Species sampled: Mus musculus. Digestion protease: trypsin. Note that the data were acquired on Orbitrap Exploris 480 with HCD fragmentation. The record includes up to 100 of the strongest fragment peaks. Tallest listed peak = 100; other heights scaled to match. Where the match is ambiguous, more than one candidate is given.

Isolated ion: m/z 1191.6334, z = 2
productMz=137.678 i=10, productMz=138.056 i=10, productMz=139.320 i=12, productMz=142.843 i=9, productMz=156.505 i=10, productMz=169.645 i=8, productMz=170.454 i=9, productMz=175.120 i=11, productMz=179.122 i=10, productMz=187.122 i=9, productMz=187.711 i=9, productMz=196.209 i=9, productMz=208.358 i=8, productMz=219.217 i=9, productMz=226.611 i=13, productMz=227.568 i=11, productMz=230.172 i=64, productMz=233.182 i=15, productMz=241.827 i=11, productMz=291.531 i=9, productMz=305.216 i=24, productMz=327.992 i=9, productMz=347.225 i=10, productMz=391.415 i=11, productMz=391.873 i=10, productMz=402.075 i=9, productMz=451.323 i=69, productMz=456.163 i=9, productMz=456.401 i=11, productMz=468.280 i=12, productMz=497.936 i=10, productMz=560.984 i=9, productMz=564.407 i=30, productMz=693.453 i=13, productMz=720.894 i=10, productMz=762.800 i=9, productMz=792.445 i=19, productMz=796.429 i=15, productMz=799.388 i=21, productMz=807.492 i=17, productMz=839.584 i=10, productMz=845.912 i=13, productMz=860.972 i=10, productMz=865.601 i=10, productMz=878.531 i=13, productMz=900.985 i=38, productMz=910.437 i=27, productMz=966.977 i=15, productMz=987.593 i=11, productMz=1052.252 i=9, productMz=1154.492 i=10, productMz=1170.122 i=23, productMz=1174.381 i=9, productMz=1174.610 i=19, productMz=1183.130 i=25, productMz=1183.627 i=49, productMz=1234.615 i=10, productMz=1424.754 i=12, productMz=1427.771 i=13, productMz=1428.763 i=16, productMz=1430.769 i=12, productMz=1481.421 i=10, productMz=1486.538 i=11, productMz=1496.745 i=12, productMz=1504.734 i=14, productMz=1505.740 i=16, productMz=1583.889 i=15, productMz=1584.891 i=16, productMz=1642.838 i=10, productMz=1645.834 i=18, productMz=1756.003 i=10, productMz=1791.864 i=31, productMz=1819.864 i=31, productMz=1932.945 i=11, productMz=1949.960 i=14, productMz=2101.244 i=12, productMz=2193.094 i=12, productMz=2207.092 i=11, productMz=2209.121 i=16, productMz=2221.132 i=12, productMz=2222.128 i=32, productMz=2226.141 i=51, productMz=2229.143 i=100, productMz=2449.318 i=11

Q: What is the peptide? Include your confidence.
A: (+304.21)-YDTDRSGYIEANELK(+304.21)
Estimated confidence: near certain, 99%

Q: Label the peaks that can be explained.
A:
y1+: 451.323
parent-NH3++ isotope: 1183.627
y2+: 564.407
parent-NH3++: 1183.130
tag ion: 305.216
b4+: 799.388
y11++: 792.445
y4+: 807.492
y11+ isotope: 1584.891
y10+ isotope: 1428.763
b10+ isotope: 1505.740
y11+: 1583.889
b10+: 1504.734
y10+: 1427.771
y5+: 878.531
y3+: 693.453
b1+: 468.280

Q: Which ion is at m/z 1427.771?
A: m/z 1427.771: y10+, the last 10 residues (SGYIEANELK), charge 1+.

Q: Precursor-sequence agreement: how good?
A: m/z calculated: 1191.6253. Resulting error: +6.8 ppm.